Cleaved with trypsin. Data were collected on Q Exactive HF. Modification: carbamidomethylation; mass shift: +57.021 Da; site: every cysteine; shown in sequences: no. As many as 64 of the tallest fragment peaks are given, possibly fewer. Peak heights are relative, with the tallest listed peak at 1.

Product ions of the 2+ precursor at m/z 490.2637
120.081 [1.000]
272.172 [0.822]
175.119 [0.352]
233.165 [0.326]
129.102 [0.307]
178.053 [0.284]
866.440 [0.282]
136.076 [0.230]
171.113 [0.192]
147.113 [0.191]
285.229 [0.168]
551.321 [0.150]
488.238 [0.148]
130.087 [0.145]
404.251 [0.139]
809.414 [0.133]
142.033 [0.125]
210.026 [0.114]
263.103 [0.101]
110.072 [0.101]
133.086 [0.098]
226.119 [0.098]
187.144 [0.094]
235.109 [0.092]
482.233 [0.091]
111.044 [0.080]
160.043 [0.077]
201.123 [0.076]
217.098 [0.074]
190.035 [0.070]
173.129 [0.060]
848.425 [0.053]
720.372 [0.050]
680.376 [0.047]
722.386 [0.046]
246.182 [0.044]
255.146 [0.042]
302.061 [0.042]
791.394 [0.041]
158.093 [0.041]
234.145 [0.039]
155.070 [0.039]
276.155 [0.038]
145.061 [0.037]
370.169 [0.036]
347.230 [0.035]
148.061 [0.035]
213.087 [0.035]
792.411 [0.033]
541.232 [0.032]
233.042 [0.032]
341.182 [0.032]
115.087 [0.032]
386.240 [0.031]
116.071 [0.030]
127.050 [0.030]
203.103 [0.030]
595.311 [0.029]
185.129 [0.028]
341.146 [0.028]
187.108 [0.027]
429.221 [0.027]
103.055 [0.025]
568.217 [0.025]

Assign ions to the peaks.
120.08 is imm(F), 129.10 is y1-H2O, 130.09 is y1-NH3, 147.11 is y1, 171.11 is b2, 246.18 is y2, 347.23 is y3, 386.24 is y4-H2O, 404.25 is y4, 551.32 is y5, 722.39 is y7, 809.41 is y8, 848.43 is y9-H2O, 866.44 is y9

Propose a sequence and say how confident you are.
{"LGSGNFGTVK": "99%"}

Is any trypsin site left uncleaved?
None.

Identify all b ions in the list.
b2.

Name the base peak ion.
The peak at m/z 120.081 is the ion imm(F), which here means the immonium ion of phenylalanine.